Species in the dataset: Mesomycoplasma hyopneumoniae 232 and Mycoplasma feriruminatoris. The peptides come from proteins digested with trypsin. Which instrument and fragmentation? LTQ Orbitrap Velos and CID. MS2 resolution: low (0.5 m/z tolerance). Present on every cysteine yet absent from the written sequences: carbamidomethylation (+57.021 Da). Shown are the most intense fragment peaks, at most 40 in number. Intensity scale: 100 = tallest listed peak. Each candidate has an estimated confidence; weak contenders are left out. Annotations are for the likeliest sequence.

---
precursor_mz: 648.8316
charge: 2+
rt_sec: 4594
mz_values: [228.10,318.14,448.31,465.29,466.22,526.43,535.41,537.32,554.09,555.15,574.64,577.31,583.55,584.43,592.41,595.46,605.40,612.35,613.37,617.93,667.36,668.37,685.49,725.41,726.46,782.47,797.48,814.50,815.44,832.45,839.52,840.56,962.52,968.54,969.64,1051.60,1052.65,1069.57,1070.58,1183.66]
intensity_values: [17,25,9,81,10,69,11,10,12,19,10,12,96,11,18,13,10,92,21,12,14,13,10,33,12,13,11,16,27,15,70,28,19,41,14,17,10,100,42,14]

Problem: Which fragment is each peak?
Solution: 318.14 is y3 +GNK | 465.29 is y4 +F | 612.35 is y5 +F | 725.41 is y6 +L | 839.52 is y7 +N | 968.54 is y8 +E | 1069.57 is y9 +T | 535.41 is y9(2+) | 1183.66 is y10 +N | 592.41 is y10(2+) | 228.10 is b2 +IN | 685.49 is b6 | 832.45 is b7 +F | 448.31 is y4-17 | 1051.60 is y9-18 | 526.43 is y9-18(2+) | 583.55 is y10-18(2+) | 667.36 is b6-18 | 814.50 is b7-18 | 815.44 is b7-17 | 962.52 is b8-17 | 466.22 is y4 iso1 | 613.37 is y5 iso1 | 726.46 is y6 iso1 | 840.56 is y7 iso1 | 969.64 is y8 iso1 | 1052.65 is y9-18 iso1 | 1070.58 is y9 iso1

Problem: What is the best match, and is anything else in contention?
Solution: INTENLFFGNK
Confidence: 0.99

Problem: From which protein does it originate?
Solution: DNA topoisomerase (ATP-hydrolyzing) (parC, Q602B6, Mesomycoplasma hyopneumoniae), residues 719 to 729.